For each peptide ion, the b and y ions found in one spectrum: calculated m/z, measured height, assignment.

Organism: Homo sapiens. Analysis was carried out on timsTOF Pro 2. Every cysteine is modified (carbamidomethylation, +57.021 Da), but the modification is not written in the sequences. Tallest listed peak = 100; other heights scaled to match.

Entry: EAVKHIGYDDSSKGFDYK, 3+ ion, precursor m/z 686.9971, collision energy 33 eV
201.087 18 b2
310.176 100 y2
422.714 15 y7^2+
425.203 28 y3
466.230 47 y8^2+
507.256 40 b9^2+
523.743 77 y9^2+
564.770 24 b10^2+
565.309 66 b5
572.271 21 y4
581.257 11 y10^2+
608.286 27 b11^2+
629.293 43 y5
651.802 62 b12^2+
662.788 15 y11^2+
678.393 85 b6
691.299 37 y12^2+
715.849 30 b13^2+
735.415 5 b7
747.841 28 y13^2+
757.388 28 y6
816.370 17 y14^2+
817.894 7 b15^2+
844.420 5 y7
875.408 41 b16^2+
880.418 32 y15^2+
898.478 5 b8
929.952 11 y16^2+
931.452 12 y8
956.939 41 b17^2+
1013.505 32 b9
1046.479 6 y9
1128.532 6 b10
1161.506 12 y10
1302.596 14 b12
1381.591 29 y12
1494.675 5 y13

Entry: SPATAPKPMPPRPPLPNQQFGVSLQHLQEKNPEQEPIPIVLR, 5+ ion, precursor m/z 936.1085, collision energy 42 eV
357.177 40 b4
428.214 68 b5
597.408 42 y5
645.874 32 y11^2+
702.896 60 y12^2+
769.929 100 b15^2+
807.545 40 y7
875.477 40 b17^2+
936.588 18 y8
1064.646 43 y9
1075.560 15 b11
1077.070 65 b20^2+
1198.631 18 b23^2+
1262.698 95 y22^2+

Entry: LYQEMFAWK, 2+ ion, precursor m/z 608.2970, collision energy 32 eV
333.192 73 y2
404.229 37 y3
551.298 80 y4
682.338 75 y5
811.381 100 y6
812.365 31 b6
883.402 17 b7
939.439 68 y7
1102.503 76 y8

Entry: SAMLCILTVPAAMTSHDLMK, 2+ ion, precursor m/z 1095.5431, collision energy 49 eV
676.316 43 b6
890.447 100 b8
989.516 39 b9
1201.570 70 y11
1300.639 16 y12
1401.687 57 y13

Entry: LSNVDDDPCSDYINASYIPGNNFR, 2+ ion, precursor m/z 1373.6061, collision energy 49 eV
644.289 100 b6
704.347 55 y6
759.316 43 b7
817.432 55 y7
1067.527 51 y9

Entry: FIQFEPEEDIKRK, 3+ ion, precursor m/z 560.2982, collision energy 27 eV
261.160 20 b2
272.700 22 y4^2+
330.214 46 y5^2+
389.218 43 b3
394.735 43 y6^2+
431.309 18 y3
459.256 38 y7^2+
507.783 88 y8^2+
536.287 48 b4
544.393 30 y4
572.304 100 y9^2+
645.838 25 y10^2+
665.329 33 b5
709.867 11 y11^2+
766.409 60 y12^2+
788.462 9 y6
917.505 8 y7
1014.558 67 y8
1143.600 11 y9
1290.669 19 y10

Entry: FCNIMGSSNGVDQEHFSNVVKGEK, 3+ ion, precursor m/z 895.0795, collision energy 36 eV
308.106 38 b2
333.177 21 y3
422.149 57 b3
461.272 16 y4
535.233 83 b4
560.340 6 y5
572.809 27 y10^2+
637.330 6 y11^2+
659.409 8 y6
666.274 11 b5
701.360 14 y12^2+
758.873 6 y13^2+
773.452 42 y7
836.918 25 y15^2+
897.359 25 b8
937.456 20 y17^2+
980.972 29 y18^2+
1007.552 7 y9
1009.482 49 y19^2+
1011.402 13 b9
1075.003 100 y20^2+
1131.545 50 y21^2+
1144.611 16 y10
1188.566 31 y22^2+
1269.063 24 b23^2+
1273.654 5 y11
1282.519 12 b12
1516.739 5 y13
1615.807 7 y14

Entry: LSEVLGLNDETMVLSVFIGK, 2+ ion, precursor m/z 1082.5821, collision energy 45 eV
317.218 100 y3
330.166 29 b3
429.234 35 b4
464.287 39 y4
542.318 27 b5
563.355 30 y5
599.340 37 b6
650.387 14 y6
712.424 27 b7
862.540 39 y8
993.580 53 y9
1401.693 14 b13

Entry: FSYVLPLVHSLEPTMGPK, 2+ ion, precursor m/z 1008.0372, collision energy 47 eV
398.171 98 b3
630.328 37 y6
759.371 33 y7
959.487 92 y9
1096.546 18 y10
1405.751 17 y13
1617.903 100 y15